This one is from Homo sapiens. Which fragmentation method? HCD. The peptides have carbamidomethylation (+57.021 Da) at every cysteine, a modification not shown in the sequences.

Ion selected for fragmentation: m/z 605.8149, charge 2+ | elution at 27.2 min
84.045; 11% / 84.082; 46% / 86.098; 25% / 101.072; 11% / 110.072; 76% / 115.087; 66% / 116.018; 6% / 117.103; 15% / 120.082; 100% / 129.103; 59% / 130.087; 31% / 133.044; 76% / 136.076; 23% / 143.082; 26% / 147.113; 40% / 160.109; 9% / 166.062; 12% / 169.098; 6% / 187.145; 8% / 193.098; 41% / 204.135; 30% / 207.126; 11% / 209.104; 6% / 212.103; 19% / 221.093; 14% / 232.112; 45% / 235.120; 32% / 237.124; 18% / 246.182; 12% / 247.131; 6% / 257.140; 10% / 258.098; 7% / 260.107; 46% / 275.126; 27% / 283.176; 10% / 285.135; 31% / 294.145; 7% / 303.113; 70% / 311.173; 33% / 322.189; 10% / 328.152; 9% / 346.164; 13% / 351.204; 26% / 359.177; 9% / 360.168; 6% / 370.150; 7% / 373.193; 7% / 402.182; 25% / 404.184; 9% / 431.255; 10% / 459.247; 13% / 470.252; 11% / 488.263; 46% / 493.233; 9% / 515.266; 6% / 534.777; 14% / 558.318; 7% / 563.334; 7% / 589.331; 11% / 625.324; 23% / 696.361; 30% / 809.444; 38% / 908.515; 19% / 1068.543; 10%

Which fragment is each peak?
147.113 y1
204.135 y2
351.204 y3
488.263 y4
625.324 y5
696.361 y6
809.444 y7
908.515 y8
1068.543 y9
534.777 y9²⁺
143.082 b1
303.113 b2
402.182 b3
515.266 b4
129.103 y1-H2O
130.087 y1-NH3
470.252 y4-H2O
115.087 a1
209.104 int. AH
232.112 int. CV-CO
247.131 int. HH-CO
257.140 int. HF-CO
260.107 int. CV
275.126 int. HH
285.135 int. HF
322.189 int. LAH
346.164 int. AHH
373.193 int. CVL
459.247 int. LAHH
493.233 int. AHHF
84.082 imm. K-NH3
86.098 imm. L/I
110.072 imm. H
120.082 imm. F
133.044 imm. C(cam)

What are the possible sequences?
[Carbamyl]-VCVLAHHFGK
Assignment confidence: strong, 90%

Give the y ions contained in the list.
y1, y2, y3, y4, y5, y6, y7, y8 and y9.

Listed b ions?
b1, b2, b3 and b4.